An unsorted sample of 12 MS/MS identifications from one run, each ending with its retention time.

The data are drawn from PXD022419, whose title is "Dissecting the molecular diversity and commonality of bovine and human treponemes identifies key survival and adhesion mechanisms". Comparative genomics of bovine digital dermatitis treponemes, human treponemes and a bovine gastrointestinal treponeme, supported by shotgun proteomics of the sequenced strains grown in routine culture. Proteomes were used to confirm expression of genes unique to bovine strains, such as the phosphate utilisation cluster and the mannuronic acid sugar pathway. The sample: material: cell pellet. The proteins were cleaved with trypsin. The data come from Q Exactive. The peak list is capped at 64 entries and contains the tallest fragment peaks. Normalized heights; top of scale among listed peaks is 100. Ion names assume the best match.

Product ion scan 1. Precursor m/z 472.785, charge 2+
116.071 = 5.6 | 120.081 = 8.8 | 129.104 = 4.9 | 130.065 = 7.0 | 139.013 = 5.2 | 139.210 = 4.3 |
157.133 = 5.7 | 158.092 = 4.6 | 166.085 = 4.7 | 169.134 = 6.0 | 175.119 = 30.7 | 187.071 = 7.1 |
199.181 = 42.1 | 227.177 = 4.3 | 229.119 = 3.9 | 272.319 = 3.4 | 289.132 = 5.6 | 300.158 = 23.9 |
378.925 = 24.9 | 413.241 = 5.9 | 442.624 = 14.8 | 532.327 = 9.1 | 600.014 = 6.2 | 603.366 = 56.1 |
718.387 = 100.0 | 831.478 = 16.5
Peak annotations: 718.387 [y6], 603.366 [y5], 199.181 [a2], 175.119 [y1], 300.158 [internal-LDA], 831.478 [y7], 532.327 [y4], 187.071 [internal-DA], 413.241 [b4], 289.132 [y2-NH3], 158.092 [y1-NH3], 227.177 [b2], 229.119 [internal-LD]
Peptide call: ILDALIMR
Est. probability: 99%
Other candidates: none
Eluted at 56.5 min

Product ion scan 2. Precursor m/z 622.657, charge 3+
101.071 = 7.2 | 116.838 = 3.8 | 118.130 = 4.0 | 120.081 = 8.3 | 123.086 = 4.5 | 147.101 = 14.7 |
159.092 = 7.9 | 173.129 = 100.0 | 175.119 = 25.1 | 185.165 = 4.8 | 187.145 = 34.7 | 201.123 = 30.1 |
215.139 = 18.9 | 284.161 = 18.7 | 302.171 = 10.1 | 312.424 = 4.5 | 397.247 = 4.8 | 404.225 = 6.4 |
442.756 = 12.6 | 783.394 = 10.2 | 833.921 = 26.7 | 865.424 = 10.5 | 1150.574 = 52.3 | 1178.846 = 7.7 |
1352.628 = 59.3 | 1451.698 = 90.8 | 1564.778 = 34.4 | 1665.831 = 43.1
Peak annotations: 173.129 [a2], 1451.698 [y12], 1352.628 [y11], 1150.574 [y9], 1665.831 [y14], 187.145 [internal-LT-CO], 1564.778 [y13], 201.123 [b2], 175.119 [y1], 215.139 [internal-LT], 284.161 [b3-H2O], 865.424 [y7], 302.171 [b3], 120.081 [imm(F)], 159.092 [imm(W)], 101.071 [imm(Q)], 404.225 [y4], 397.247 [b4-H2O]
Peptide call: SLTLVSDREWFQSAAR
Est. probability: 99%
Other candidates: none
Eluted at 56.1 min

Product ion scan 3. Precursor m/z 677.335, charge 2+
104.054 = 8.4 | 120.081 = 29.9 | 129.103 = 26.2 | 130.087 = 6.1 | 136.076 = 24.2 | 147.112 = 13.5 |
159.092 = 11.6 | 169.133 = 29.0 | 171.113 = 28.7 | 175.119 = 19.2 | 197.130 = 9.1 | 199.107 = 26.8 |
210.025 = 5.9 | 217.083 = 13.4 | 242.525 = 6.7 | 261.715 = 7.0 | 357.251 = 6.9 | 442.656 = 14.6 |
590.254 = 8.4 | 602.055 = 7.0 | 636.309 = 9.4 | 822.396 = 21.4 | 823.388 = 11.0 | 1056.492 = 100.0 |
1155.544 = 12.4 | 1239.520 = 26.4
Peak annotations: 1056.492 [y8], 120.081 [imm(F)], 169.133 [internal-PV-CO], 171.113 [a2], 199.107 [b2], 822.396 [y6], 175.119 [y1], 1155.544 [y9], 159.092 [imm(W)], 636.309 [y5], 197.130 [internal-PV]
Peptide call: TPVSFWQEGFR
Est. probability: 99%
Other candidates: none
Eluted at 60.5 min

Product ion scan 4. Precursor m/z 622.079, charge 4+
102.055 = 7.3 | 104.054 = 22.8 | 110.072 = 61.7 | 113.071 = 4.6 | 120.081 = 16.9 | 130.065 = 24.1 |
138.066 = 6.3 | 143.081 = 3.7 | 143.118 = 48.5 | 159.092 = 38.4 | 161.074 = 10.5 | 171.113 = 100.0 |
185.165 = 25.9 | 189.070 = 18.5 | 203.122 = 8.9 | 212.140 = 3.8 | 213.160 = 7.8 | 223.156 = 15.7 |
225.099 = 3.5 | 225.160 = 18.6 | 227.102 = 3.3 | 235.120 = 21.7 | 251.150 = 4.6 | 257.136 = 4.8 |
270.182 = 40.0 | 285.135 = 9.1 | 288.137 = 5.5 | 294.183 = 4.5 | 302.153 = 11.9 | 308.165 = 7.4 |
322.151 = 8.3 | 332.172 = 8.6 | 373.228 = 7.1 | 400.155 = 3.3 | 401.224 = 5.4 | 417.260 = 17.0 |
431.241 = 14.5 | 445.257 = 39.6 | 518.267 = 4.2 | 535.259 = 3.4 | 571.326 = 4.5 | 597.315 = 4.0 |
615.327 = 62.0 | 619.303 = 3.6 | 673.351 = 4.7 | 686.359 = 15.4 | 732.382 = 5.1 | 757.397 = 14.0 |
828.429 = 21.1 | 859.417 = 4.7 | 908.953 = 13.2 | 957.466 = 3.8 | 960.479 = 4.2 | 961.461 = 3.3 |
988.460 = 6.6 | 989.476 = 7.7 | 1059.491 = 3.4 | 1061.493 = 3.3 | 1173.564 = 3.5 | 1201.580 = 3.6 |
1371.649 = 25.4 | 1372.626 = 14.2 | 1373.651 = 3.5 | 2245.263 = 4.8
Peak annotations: 171.113 [b2], 615.327 [y5], 110.072 [imm(H)], 143.118 [a2], 270.182 [b3], 445.257 [internal-PPHI], 159.092 [imm(W)], 185.165 [internal-VI-CO], 1371.649 [y12], 104.054 [imm(M)], 235.120 [internal-PH], 828.429 [y8], 189.070 [internal-GM], 120.081 [imm(F)], 223.156 [internal-HI-CO], 686.359 [y6], 431.241 [y3], 757.397 [y7], 302.153 [internal-IGM], 161.074 [internal-GM-CO], 285.135 [internal-HF], 332.172 [internal-PPH], 322.151 [internal-PSH], 213.160 [internal-VI], 308.165 [y5^2], 102.055 [imm(E)], 288.137 [internal-GMV], 401.224 [internal-VIGM], 673.351 [internal-PPHIPM], 251.150 [internal-HI], 571.326 [b6], 294.183 [y2], 518.267 [y4], 597.315 [y5-H2O], 957.466 [y9], 143.081 [internal-AA], 225.099 [internal-SH]
Peptide call: VAVIGMVPPHIPMWEAAAPSHFK
Est. probability: 99%
Other candidates: none
Eluted at 67.1 min

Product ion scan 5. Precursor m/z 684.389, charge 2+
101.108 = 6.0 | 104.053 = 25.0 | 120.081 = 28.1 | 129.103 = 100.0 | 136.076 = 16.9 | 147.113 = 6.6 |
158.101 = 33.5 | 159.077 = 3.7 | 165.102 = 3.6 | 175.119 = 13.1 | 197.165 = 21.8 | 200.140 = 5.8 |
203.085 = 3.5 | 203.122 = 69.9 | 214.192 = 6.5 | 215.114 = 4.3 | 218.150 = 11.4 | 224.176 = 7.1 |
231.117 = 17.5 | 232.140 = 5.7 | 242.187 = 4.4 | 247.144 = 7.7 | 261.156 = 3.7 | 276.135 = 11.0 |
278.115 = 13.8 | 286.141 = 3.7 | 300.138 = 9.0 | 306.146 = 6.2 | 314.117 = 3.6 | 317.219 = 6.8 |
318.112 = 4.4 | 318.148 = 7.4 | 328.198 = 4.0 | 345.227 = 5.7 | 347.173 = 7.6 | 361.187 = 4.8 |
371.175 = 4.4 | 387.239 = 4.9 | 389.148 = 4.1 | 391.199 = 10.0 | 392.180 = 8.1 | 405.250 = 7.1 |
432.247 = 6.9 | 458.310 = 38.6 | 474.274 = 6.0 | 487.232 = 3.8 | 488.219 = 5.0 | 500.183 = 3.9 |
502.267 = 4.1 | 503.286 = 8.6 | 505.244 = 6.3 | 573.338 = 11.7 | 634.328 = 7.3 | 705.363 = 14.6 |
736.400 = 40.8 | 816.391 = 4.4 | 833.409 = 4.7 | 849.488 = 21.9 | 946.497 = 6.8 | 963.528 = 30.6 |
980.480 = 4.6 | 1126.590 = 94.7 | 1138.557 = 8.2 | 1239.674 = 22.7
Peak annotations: 1126.590 [y9], 736.400 [y6], 458.310 [y4], 963.528 [y8], 1239.674 [y10], 849.488 [y7], 136.076 [imm(Y)], 278.115 [internal-YN], 175.119 [y1], 573.338 [y5], 391.199 [internal-IYN], 392.180 [internal-IYD], 405.250 [b3], 224.176 [b2-H2O], 946.497 [y8-NH3], 214.192 [a2], 101.108 [a1], 232.140 [y2], 345.227 [y3], 387.239 [b3-H2O], 242.187 [b2], 215.114 [y2-NH3], 502.267 [b4-NH3], 328.198 [y3-NH3]
Peptide call: KIYNIYDIIGR
Est. probability: 99%
Other candidates: none
Apparently also in the isolation window: MVSAFQAMADVAK, charge 2, m/z 684.84; its peaks: 147.113 [y1], 218.150 [y2], 231.117 [b2], 317.219 [y3], 318.148 [b3], 432.247 [y4], 503.286 [y5], 634.328 [y6], 705.363 [y7], 1138.557 [y11]
Eluted at 58.6 min

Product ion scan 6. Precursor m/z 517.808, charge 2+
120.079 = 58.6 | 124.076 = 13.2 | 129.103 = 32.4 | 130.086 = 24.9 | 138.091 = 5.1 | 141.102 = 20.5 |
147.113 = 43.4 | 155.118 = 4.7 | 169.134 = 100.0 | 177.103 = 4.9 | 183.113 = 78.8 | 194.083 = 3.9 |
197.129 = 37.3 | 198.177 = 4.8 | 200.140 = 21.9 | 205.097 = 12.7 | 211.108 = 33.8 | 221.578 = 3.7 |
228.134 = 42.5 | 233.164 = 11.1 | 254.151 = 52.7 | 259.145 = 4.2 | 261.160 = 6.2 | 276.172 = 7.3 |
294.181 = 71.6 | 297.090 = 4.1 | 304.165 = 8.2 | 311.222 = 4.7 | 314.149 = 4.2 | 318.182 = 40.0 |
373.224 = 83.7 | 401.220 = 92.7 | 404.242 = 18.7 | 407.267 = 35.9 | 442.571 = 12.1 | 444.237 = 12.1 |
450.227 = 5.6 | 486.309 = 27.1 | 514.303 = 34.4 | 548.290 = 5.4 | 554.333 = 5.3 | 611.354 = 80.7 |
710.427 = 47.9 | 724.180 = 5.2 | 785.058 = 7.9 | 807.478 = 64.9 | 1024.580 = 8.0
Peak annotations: 169.134 [internal-PV-CO], 401.220 [internal-PVGF], 611.354 [y5], 294.181 [y2], 807.478 [y7], 120.079 [imm(F)], 254.151 [internal-PVG], 710.427 [y6], 147.113 [y1], 228.134 [b2], 318.182 [internal-GFI], 197.129 [internal-PV], 407.267 [y3], 514.303 [internal-PVGFI], 211.108 [b2-NH3], 129.103 [y1-H2O], 130.086 [y1-NH3], 200.140 [a2], 404.242 [y7^2], 205.097 [internal-GF], 233.164 [internal-FI-CO], 304.165 [internal-VGF], 276.172 [y2-H2O], 261.160 [internal-FI], 554.333 [y4], 177.103 [internal-GF-CO]
Peptide call: INPVGFIFK
Est. probability: 99%
Other candidates: none
Eluted at 63.8 min

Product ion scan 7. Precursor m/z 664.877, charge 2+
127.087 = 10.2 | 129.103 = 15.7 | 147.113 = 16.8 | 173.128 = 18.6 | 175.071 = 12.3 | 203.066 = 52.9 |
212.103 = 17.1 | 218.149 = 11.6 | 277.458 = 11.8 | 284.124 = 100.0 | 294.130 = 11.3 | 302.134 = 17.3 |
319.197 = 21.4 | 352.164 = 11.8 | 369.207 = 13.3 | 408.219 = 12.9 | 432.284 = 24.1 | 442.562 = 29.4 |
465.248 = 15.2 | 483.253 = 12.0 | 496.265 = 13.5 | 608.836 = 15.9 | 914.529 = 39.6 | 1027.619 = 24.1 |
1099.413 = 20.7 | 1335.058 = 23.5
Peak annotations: 284.124 [b3-H2O], 203.066 [b2], 914.529 [y9], 1027.619 [y10], 432.284 [y4], 319.197 [y3], 302.134 [b3], 212.103 [internal-PN], 147.113 [y1], 129.103 [y1-H2O], 175.071 [a2], 218.149 [y2]
Peptide call: DSVIGPNTIITAK
Est. probability: 99%
Other candidates: none
Eluted at 51.0 min

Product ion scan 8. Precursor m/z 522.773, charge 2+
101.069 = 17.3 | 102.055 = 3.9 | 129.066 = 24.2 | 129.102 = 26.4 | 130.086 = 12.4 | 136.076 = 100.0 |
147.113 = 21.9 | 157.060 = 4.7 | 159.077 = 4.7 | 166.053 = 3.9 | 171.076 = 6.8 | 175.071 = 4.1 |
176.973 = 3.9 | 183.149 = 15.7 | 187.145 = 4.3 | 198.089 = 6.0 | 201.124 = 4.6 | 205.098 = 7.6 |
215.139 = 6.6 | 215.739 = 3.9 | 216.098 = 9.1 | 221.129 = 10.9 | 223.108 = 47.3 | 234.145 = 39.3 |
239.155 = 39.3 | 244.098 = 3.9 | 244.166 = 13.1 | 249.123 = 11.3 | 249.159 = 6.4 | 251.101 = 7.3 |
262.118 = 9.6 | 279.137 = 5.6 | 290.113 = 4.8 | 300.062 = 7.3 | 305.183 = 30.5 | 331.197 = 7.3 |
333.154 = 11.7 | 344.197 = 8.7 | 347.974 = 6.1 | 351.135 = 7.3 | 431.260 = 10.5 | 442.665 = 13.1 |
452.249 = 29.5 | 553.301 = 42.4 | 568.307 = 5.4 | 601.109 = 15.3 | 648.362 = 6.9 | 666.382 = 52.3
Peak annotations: 136.076 [imm(Y)], 666.382 [y6], 223.108 [internal-SY-CO], 553.301 [y5], 234.145 [y2], 305.183 [y3], 452.249 [y4], 129.102 [y1-H2O], 129.066 [b2], 147.113 [y1], 101.069 [a2], 130.086 [y1-NH3], 249.123 [internal-TF], 221.129 [internal-TF-CO], 216.098 [b3], 251.101 [internal-SY], 215.139 [internal-LT], 198.089 [b3-H2O], 159.077 [internal-AS], 187.145 [internal-LT-CO]
Peptide call: AGSYLTFASK
Est. probability: 99%
Other candidates: none
Eluted at 43.3 min

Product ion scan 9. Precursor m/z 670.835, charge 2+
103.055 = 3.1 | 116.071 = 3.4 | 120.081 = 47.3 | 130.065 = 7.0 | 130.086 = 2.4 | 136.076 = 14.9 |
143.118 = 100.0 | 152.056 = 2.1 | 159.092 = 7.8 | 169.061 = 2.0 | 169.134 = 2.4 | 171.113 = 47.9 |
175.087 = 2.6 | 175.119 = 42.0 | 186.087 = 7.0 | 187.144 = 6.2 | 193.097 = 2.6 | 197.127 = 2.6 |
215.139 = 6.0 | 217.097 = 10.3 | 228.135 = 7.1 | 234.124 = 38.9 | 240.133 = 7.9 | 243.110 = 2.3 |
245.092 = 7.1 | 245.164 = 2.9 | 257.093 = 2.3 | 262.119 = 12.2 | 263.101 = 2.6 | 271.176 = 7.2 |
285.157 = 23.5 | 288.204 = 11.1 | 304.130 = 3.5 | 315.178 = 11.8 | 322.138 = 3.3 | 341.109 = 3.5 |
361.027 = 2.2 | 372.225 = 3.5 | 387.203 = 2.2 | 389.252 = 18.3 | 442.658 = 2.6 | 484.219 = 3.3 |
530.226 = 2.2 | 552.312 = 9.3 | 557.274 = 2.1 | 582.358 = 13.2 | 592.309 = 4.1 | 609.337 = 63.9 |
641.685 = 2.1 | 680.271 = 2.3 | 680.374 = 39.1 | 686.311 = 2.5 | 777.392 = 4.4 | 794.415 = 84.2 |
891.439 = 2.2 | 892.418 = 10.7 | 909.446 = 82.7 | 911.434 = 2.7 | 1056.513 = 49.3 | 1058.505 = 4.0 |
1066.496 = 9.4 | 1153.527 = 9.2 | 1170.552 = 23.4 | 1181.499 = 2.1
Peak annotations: 143.118 [a2], 794.415 [y7], 909.446 [y8], 609.337 [y5], 1056.513 [y9], 171.113 [b2], 120.081 [imm(F)], 175.119 [y1], 680.374 [y6], 234.124 [internal-NF-CO], 285.157 [b3], 1170.552 [y10], 389.252 [y3], 136.076 [imm(Y)], 262.119 [internal-NF], 288.204 [y2], 892.418 [y8-NH3], 552.312 [y4], 1153.527 [y10-NH3], 271.176 [y2-NH3], 228.135 [internal-LN], 186.087 [internal-NA], 187.144 [internal-TL-CO], 215.139 [internal-TL], 777.392 [y7-NH3], 592.309 [y5-NH3], 372.225 [y3-NH3], 304.130 [internal-GYT-H2O], 322.138 [internal-GYT], 197.127 [internal-TL-H2O], 263.101 [internal-FD], 243.110 [internal-NAG], 891.439 [y8-H2O], 530.226 [b5-NH3]
Peptide call: GLNFDNAGYTLR
Est. probability: 99%
Other candidates: none
Eluted at 52.1 min

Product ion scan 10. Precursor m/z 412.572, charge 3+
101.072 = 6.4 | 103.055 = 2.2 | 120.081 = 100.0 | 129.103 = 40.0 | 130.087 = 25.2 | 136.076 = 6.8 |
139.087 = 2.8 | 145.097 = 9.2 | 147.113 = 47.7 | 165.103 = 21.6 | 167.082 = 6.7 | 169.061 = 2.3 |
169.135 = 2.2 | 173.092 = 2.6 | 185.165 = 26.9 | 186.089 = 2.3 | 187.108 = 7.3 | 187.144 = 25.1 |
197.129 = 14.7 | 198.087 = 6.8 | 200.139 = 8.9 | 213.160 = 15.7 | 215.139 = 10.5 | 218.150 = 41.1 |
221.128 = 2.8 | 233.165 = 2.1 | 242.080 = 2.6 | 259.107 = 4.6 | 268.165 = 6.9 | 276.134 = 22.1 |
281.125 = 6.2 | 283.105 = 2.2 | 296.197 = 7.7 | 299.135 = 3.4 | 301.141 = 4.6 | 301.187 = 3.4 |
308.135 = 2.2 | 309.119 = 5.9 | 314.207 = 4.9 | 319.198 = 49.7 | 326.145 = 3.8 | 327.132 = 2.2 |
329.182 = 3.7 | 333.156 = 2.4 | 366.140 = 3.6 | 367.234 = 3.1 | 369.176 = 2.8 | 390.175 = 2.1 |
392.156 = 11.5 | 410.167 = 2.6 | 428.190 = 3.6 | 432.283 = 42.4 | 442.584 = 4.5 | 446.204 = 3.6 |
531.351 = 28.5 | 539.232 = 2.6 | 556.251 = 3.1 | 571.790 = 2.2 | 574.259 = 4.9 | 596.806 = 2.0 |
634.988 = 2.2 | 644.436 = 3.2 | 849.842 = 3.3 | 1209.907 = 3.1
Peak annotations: 120.081 [imm(F)], 319.198 [y3], 147.113 [y1], 432.283 [y4], 218.150 [y2], 129.103 [y1-H2O], 531.351 [y5], 185.165 [internal-LV-CO], 130.087 [y1-NH3], 187.144 [internal-TL-CO], 276.134 [b2], 213.160 [internal-LV], 197.129 [internal-TL-H2O], 215.139 [internal-TL], 145.097 [internal-TA-CO], 200.139 [y2-H2O], 101.072 [imm(Q)], 574.259 [b6-H2O], 314.207 [y6-NH3^2], 259.107 [b2-NH3], 301.187 [y3-H2O], 644.436 [y6], 173.092 [internal-TA], 333.156 [b3], 186.089 [internal-QG], 390.175 [b4]
Peptide call: FQGGTTLVLTAK
Est. probability: 99%
Other candidates: none
Eluted at 44.7 min

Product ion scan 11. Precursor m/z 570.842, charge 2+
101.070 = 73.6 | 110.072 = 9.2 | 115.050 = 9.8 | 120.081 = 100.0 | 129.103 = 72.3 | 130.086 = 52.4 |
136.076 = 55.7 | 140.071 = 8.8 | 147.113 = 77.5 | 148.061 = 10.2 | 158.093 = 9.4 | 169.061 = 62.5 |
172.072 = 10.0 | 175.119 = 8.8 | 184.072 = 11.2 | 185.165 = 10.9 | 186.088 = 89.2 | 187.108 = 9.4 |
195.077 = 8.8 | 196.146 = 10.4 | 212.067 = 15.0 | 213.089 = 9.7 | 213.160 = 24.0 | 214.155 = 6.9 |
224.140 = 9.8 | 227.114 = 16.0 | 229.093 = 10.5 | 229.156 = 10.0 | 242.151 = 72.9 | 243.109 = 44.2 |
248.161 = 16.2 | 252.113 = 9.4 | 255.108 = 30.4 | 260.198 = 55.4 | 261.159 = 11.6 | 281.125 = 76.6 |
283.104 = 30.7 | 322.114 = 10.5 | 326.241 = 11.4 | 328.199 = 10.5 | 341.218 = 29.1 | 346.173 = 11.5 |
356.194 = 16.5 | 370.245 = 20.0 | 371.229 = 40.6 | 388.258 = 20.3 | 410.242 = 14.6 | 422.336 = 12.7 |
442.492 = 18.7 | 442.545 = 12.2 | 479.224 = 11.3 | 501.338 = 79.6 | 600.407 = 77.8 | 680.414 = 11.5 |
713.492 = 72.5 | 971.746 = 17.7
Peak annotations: 186.088 [b2], 501.338 [y4], 600.407 [y5], 147.113 [y1], 101.070 [imm(Q)], 242.151 [internal-QL], 713.492 [y6], 129.103 [y1-H2O], 169.061 [b2-NH3], 260.198 [y2], 130.086 [y1-NH3], 243.109 [b3], 371.229 [y3-NH3], 283.104 [b4-NH3], 341.218 [internal-QLV], 213.160 [internal-LV], 388.258 [y3], 370.245 [y3-H2O], 356.194 [internal-GGQL], 326.241 [internal-LVL], 185.165 [internal-LV-CO], 229.093 [internal-NGG], 172.072 [internal-NG], 115.050 [internal-GG], 158.093 [a2], 214.155 [internal-QL-CO]
Peptide call: ANGGQLVLQLK
Est. probability: 99%
Other candidates: none
Eluted at 46.1 min

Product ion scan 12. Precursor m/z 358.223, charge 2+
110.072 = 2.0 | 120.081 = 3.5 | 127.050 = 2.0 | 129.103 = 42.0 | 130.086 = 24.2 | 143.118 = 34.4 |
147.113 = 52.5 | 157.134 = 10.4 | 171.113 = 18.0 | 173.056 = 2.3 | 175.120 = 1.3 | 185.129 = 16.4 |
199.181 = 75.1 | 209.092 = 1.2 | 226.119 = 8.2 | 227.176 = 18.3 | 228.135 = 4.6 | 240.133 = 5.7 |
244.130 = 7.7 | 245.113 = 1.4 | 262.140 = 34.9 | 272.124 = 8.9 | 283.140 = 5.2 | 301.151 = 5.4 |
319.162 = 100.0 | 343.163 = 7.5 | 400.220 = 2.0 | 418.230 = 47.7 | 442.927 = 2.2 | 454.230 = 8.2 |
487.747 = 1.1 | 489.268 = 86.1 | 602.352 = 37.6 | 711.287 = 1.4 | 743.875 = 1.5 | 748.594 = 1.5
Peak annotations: 319.162 [y3], 489.268 [y5], 199.181 [a2], 147.113 [y1], 418.230 [y4], 129.103 [y1-H2O], 602.352 [y6], 262.140 [y2], 143.118 [internal-AV-CO], 130.086 [y1-NH3], 227.176 [b2], 171.113 [internal-AV], 185.129 [internal-LA], 157.134 [internal-LA-CO], 272.124 [internal-VGD], 244.130 [y2-H2O], 343.163 [internal-AVGD], 301.151 [y3-H2O], 228.135 [internal-AVG], 173.056 [internal-GD], 400.220 [y4-H2O], 245.113 [y2-NH3]
Peptide call: ILAVGDK
Est. probability: 99%
Other candidates: none
Eluted at 27.1 min